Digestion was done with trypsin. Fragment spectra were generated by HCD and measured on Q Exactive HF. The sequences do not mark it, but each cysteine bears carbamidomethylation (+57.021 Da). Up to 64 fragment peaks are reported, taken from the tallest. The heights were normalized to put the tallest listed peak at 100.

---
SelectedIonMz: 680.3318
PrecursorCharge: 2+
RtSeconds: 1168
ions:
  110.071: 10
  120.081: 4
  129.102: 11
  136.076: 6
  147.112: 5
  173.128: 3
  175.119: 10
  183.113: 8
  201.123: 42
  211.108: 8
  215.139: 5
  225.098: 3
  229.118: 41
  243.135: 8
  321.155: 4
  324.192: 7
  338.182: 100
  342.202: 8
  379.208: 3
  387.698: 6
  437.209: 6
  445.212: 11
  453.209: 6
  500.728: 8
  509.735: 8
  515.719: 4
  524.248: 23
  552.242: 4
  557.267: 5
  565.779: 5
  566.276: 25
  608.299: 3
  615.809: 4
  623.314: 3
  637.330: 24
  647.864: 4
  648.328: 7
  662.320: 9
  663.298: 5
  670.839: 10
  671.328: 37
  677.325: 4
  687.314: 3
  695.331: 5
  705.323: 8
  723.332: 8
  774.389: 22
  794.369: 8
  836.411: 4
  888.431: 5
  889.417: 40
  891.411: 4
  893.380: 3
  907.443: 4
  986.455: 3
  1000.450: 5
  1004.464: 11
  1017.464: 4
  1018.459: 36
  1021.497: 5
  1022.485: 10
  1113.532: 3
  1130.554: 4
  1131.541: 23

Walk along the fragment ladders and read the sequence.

The precursor at m/z 680.3318, charge 2+, has a neutral mass of 1358.649 Da.

y ladder (C-terminus first), start = water + proton (19.018):
y1 175.119: +156.101 = R
y2 338.182: +163.063 = Y
y3 453.209: +115.027 = D
y4 524.248: +71.039 = A
y5 637.330: +113.082 = L/I
y6 774.389: +137.059 = H
y7 889.417: +115.028 = perhaps D
y8 1018.459: +129.042 = E
y9 1131.541: +113.082 = L/I
Subtract the last y ion from the whole peptide (MH+): 228.12 = maybe D + L/I, or E + V; order not shown

Series: b; read from: N-terminus; start: a proton (1.007):
b2 229.118: +228.111 = maybe D + L/I, or E + V, or M + P; order not shown
b3 342.202: +113.084 = L/I
b? 723.332: +381.130 = a gap, left open
b? 836.411: +113.079 = L/I
b? 1022.485: +186.074 = maybe W, or A + D, or E + G; order not shown
Delta (MH+ - H2O - last b): 319.16 = maybe R + Y; order not shown

Sequence with mass gaps: [228.111]LE[115.028]HLADYR. L stands for leucine or isoleucine, which have the same mass.

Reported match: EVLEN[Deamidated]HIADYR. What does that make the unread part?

228.111 Da is EV, whose residues add up to 228.111.
115.028 Da is N[Deamidated], whose residues add up to 115.027.
Its calculated mass is 1358.647 Da, and the precursor gives 1358.649.

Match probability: 99%
Interpreted peaks: 175.12 -> y1; 338.18 -> y2; 453.21 -> y3; 524.25 -> y4; 637.33 -> y5; 774.39 -> y6; 387.70 -> y6²⁺; 889.42 -> y7; 445.21 -> y7²⁺; 1018.46 -> y8; 509.74 -> y8²⁺; 1131.54 -> y9; 566.28 -> y9²⁺; 615.81 -> y10²⁺; 229.12 -> b2; 342.20 -> b3; 723.33 -> b6; 836.41 -> b7; 1022.49 -> b9; 321.16 -> y2-NH3; 1000.45 -> y8-H2O; 500.73 -> y8-H2O²⁺; 1113.53 -> y9-H2O; 557.27 -> y9-H2O²⁺; 211.11 -> b2-H2O; 324.19 -> b3-H2O; 705.32 -> b6-H2O; 1004.46 -> b9-H2O; 201.12 -> a2; 695.33 -> a6; 671.33 -> prec-H2O²⁺; 215.14 -> int LE-CO; 243.14 -> int LE; 110.07 -> H immonium; 136.08 -> Y immonium